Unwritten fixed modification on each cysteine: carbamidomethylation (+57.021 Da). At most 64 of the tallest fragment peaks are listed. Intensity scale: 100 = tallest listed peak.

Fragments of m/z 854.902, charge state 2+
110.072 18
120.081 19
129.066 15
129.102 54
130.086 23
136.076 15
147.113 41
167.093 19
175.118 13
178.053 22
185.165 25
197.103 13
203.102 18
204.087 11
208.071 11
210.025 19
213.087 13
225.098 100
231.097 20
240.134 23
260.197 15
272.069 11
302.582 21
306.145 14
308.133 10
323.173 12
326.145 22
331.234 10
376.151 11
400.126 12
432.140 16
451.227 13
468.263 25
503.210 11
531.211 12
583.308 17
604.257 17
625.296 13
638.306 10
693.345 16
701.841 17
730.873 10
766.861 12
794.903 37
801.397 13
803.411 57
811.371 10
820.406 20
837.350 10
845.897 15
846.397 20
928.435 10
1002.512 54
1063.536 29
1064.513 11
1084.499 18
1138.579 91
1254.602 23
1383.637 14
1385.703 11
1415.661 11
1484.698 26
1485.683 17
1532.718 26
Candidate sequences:
1. SHTEGIQNCVTSTFK, probability 99%
Calculated monoisotopic mass: 1707.7886 Da
Matched intensity: 34%
Bond coverage: 7 of 14
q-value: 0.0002
From protein: Uncharacterized protein (GEV33_012917, A0A8J6L329)
Protein positions: 898-912
Protein's organism: Tenebrio molitor
Observed mass: 1707.789 Da
Order not fixed by the main ion series: G5-I6, Q7-V10, T11-F14
Peak annotations:
m/z 147.11: y1
m/z 583.31: y5
m/z 1084.50: y9
m/z 1254.60: y11
m/z 1383.64: y12
m/z 1484.70: y13
m/z 811.37: y14 2+
m/z 225.10: b2
m/z 326.15: b3
m/z 625.30: b6
m/z 129.10: y1-H2O
m/z 130.09: y1-NH3
m/z 308.13: b3-H2O
m/z 197.10: a2
m/z 845.90: p-H2O 2+
m/z 846.40: p-NH3 2+
m/z 110.07: imm. H
m/z 120.08: imm. F

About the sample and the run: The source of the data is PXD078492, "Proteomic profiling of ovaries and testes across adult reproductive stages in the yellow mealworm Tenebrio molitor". This sample is of Tenebrio molitor origin. Recorded for this sample: material: ovary; time: 1 days post-eclosion. The protease used was trypsin. Instrument: Q Exactive HF, HCD.